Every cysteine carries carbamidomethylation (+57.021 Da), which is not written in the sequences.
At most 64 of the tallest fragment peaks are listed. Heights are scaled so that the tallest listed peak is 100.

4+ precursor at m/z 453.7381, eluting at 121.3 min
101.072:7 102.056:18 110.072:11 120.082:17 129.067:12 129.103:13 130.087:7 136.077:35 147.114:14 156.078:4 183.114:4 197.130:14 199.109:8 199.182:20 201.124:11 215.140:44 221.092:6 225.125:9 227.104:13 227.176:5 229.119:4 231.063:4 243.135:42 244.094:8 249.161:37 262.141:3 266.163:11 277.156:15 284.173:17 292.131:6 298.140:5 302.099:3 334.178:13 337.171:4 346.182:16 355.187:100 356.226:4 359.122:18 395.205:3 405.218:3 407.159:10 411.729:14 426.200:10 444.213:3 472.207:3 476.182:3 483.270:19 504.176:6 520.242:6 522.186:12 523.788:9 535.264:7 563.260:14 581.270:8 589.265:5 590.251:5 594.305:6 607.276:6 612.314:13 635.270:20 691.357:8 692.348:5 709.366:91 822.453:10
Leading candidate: IYGADDIELLPEAQHK
Certainty: 99%
Mods: none
Chemical formula: C81H126N20O27
Monoisotopic mass: 1810.9101 Da
Mass error: +7.3 ppm
Share of listed intensity explained: 88%
Backbone bonds with an ion: 11 of 15
Taxon: Homo sapiens
Measured neutral mass: 1810.923 Da
Order taken from the database: I1-Y2, I7-L9, A13-Q14
Assigned peaks:
| m/z | ion |
|---|---|
| 101.072 | Imm-Q |
| 102.056 | Imm-E |
| 110.072 | Imm-H |
| 129.067 | internal GA |
| 129.103 | y1-H2O |
| 130.087 | y1-NH3 |
| 136.077 | Imm-Y |
| 147.114 | y1 |
| 199.109 | internal PE-CO |
| 199.182 | internal LL-CO |
| 201.124 | internal DI-CO |
| 215.140 | internal IE-CO |
| 221.092 | internal YG |
| 225.125 | internal IE-H2O |
| 227.104 | internal PE |
| 227.176 | internal LL |
| 229.119 | internal DI |
| 231.063 | internal DD |
| 243.135 | internal IE |
| 244.094 | internal GAD |
| 249.161 | a2 |
| 266.163 | y2-H2O |
| 277.156 | b2 |
| 284.173 | y2 |
| 292.131 | internal YGA |
| 298.140 | internal PEA |
| 302.099 | internal ADD |
| 334.178 | b3 |
| 346.182 | y6-H2O^2 |
| 355.187 | y6^2 |
| 359.122 | internal GADD |
| 395.205 | y3-NH3 |
| 405.218 | b4 |
| 407.159 | internal YGAD |
| 411.729 | y7^2 |
| 426.200 | internal PEAQ |
| 483.270 | y4 |
| 520.242 | b5 |
| 523.788 | y9-H2O^2 |
| 563.260 | internal PEAQH |
| 594.305 | y5-H2O |
| 607.276 | a6 |
| 612.314 | y5 |
| 635.270 | b6 |
| 691.357 | y6-H2O |
| 709.366 | y6 |
| 822.453 | y7 |

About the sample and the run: The sample was taken from Homo sapiens. Recorded for this sample: method: Q Exactive, LC-MS/MS. The protease used was trypsin. Fragmentation was done with HCD.